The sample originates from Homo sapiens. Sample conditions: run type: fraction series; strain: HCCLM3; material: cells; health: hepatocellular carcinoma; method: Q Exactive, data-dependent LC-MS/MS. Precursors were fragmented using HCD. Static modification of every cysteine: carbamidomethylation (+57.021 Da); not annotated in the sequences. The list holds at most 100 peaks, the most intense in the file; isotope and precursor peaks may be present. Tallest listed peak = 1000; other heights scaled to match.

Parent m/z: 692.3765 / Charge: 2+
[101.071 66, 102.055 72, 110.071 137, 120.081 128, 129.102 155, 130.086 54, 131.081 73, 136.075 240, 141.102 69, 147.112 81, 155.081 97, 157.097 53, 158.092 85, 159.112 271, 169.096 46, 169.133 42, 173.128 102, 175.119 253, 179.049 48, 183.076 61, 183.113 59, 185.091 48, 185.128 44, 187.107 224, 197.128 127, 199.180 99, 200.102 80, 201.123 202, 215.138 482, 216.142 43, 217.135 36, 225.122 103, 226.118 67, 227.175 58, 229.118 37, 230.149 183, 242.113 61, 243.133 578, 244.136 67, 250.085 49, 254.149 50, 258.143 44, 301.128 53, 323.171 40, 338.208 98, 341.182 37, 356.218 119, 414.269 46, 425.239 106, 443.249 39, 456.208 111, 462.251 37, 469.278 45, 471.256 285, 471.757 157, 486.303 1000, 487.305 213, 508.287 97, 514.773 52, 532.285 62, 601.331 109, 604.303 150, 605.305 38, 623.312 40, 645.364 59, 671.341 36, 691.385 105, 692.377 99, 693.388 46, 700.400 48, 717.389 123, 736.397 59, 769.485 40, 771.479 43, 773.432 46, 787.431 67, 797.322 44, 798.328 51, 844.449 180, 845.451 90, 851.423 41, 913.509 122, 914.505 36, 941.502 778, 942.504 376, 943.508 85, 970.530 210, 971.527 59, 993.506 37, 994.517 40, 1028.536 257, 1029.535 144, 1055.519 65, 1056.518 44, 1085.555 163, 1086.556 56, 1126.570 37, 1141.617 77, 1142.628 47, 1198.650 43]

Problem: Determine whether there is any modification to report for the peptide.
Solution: Negative.

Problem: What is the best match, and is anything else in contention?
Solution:
  ELLSPGSVDPLTR (0.99)

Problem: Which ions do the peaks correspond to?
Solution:
a1 102.055
PG internal 155.081
SP-CO internal 157.097
y1-NH3 158.092
SV-CO internal 159.112
SV-H2O internal 169.096
LS-CO internal 173.128
y1 175.119
LS-H2O internal 183.113
SP internal 185.091
SV internal 187.107
LL-CO internal 199.180
LS internal 201.123
a2 215.138
a2 M+1 216.142
b2-H2O 225.122
LL internal 227.175
SPG internal 242.113
b2 243.133
b2 M+1 244.136
b3-H2O 338.208
PGSV internal 341.182
b3 356.218
b4-H2O 425.239
b4 443.249
PGSVD internal 456.208
y9-H2O^2 462.251
y4-NH3 469.278
y9^2 471.256
y9^2 M+1 471.757
y4 486.303
y4 M+1 487.305
y10^2 514.773
y5 601.331
precursor^2 692.377
y6 700.400
y7 787.431
y8 844.449
y8 M+1 845.451
y9 941.502
y9 M+1 942.504
y9 M+2 943.508
y10 1028.536
y10 M+1 1029.535
y11 1141.617
y11 M+1 1142.628
Likely also present: HYFYADLPAGYQITQQR/3 at m/z 691.01, with b2 301.128, y4 532.285, y5 645.364, b6 797.322, y8 993.506